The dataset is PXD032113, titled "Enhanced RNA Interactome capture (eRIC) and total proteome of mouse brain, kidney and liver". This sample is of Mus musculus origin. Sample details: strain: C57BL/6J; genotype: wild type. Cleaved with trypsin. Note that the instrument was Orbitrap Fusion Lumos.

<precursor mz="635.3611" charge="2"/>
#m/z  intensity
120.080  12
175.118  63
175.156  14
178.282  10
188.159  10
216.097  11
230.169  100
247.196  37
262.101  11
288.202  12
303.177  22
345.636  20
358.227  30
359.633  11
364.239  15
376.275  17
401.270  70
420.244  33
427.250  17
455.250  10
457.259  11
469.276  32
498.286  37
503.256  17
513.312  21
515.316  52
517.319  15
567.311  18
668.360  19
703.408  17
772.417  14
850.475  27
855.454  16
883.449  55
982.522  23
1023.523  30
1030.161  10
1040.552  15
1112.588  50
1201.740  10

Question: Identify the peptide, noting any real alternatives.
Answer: [TMT6plex]-W[Trp->Kynurenin]FTSQVIR
How sure: 90%
Competing matches: none found

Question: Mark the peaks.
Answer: 120.08 (imm(F)) | 175.12 (y1) | 230.17 (cleaved tag) | 288.20 (y2) | 420.24 (b1) | 567.31 (b2) | 668.36 (b3) | 703.41 (y6) | 850.48 (y7) | 855.45 (a5) | 883.45 (b5) | 982.52 (b6)

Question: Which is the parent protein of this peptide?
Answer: Cytoplasmic dynein 1 heavy chain 1 (Dync1h1, Q9JHU4), residues 3051 to 3058.

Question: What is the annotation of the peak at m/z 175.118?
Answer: At m/z 175.118 the ion is y1, which denotes the last residue (R), charge 1+.

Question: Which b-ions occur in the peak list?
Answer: b1, b2, b3, b5 and b6.

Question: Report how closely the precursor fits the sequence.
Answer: Calculation gives m/z 635.3613, hence an error of -0.3 ppm.